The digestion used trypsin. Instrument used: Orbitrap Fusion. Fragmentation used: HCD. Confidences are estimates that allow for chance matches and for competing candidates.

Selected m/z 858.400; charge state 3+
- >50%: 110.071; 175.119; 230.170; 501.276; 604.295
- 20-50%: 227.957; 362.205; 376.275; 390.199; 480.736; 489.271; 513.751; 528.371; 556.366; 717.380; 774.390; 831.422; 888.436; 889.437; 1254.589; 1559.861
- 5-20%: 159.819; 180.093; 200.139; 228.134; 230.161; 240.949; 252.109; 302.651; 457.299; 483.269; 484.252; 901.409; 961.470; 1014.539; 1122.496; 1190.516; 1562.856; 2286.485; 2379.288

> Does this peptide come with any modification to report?
Yes, the peptide carries a TMT 6/10/11-plex tag on the N-terminus, carbamidomethylation on C1, carbamidomethylation on C7 and carbamidomethylation on C14.

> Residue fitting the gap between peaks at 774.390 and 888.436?
Gap of 114.046 observed, consistent with residue mass 114.043 for asparagine (N).

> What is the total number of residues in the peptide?
Peptide length = 19 residues.

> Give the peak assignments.
mz,ion
175.12,y1
501.28,y4
774.39,y6
888.44,y7
390.20,b1
489.27,b2
604.30,b3
717.38,b4
831.42,b5
483.27,y4-H2O
484.25,y4-NH3
1122.50,y9-NH3
1190.52,b8-NH3
362.21,a1
200.14,internal IN-CO
228.13,internal IN
252.11,internal NH
110.07,imm H
230.17,tag ion

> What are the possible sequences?
[TMT6plex]-C[Carbamidomethyl]VDINEC[Carbamidomethyl]SINNHNC[Carbamidomethyl]LPTQR
P(correct): 0.99
Lower-ranked matches: none found

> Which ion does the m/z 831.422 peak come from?
The peak at m/z 831.422 is b5: the first 5 residues (CVDIN), charge 1+.